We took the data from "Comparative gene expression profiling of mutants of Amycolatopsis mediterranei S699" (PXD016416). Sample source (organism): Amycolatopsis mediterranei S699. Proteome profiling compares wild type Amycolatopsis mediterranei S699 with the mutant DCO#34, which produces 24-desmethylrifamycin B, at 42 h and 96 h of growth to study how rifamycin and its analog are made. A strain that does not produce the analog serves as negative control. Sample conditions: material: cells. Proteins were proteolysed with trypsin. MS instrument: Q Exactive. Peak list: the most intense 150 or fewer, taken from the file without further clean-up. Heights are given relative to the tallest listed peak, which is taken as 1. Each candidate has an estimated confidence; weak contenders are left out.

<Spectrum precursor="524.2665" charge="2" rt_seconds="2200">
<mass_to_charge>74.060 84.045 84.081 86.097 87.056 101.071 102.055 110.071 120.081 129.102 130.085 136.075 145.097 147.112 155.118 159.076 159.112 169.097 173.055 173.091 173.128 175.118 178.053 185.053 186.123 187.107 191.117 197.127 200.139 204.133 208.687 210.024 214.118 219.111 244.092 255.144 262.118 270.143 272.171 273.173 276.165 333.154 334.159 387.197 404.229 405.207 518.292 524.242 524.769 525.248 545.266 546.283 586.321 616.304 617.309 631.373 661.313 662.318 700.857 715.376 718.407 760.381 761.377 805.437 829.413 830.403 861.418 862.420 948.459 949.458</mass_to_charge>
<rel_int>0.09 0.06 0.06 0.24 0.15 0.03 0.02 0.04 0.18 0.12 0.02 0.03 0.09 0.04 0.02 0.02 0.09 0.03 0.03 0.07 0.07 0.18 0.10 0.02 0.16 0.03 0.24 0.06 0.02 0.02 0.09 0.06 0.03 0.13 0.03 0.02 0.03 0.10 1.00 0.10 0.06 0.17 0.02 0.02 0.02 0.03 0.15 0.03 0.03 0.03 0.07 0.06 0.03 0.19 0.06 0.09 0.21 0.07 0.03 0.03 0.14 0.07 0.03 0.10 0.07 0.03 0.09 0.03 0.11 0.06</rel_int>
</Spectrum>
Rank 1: AFNVATGDPR
Confidence: confident, 99%
Modified residues: none
Molecular formula: C45H70N14O15
Calculated mass: 1046.5145 Da
Precursor mass error: +3.8 ppm
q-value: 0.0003
Taxon: Amycolatopsis mediterranei
Residues the ladder does not order: A1-F2, T6-G7
Labelled peaks: 272.171 -> y2+, 191.117 -> a2+, 616.304 -> y6+, 175.118 -> y1+, 120.081 -> imm. F, 333.154 -> b3+, 186.123 -> internal NV-CO, 87.056 -> imm. N, 219.111 -> b2+, 273.173 -> y2+ isotope, 74.060 -> imm. T, 145.097 -> internal AT-CO, 829.413 -> y8+, 545.266 -> y5+, 173.091 -> internal AT, 617.309 -> y6+ isotope, 262.118 -> internal FN, 214.118 -> internal NV, 715.376 -> y7+, 173.055 -> internal GD, 387.197 -> y3+, 255.144 -> y2-NH3+, 159.076 -> internal TG, 334.159 -> b3+ isotope